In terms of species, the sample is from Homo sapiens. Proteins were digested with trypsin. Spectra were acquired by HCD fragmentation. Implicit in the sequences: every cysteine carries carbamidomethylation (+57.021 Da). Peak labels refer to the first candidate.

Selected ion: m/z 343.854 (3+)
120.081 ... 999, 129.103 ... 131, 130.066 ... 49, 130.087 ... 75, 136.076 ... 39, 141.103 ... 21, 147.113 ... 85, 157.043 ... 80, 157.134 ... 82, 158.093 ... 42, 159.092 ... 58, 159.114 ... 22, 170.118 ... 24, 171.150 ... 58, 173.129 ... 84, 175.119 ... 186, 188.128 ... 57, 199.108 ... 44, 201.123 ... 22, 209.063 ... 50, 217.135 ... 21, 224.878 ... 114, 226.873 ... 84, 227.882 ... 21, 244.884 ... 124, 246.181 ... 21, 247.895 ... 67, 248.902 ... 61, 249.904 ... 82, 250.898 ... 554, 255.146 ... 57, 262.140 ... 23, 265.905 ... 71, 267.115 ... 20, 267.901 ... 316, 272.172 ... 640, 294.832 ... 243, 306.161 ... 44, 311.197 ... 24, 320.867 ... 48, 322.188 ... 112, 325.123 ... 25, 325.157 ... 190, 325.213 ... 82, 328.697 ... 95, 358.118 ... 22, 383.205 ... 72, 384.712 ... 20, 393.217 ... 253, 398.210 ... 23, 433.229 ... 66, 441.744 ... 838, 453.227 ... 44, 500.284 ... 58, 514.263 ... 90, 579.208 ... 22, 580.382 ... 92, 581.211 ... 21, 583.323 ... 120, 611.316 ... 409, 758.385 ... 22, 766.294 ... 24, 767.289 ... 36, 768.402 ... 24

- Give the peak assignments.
  175.12 (y1), 272.17 (y2), 500.28 (y4), 328.70 (y5^2), 393.22 (y6^2), 441.74 (y7^2), 294.83 (y7^3), 758.39 (b6), 158.09 (y1-17), 255.15 (y2-17), 383.21 (y3-18), 768.40 (y6-17), 433.23 (y7-17^2), 217.14 (a2), 514.26 (internal-ERVE), 611.32 (internal-PERVE), 120.08 (F immonium)

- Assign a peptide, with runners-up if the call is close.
  FPERVEPR
How sure: 99%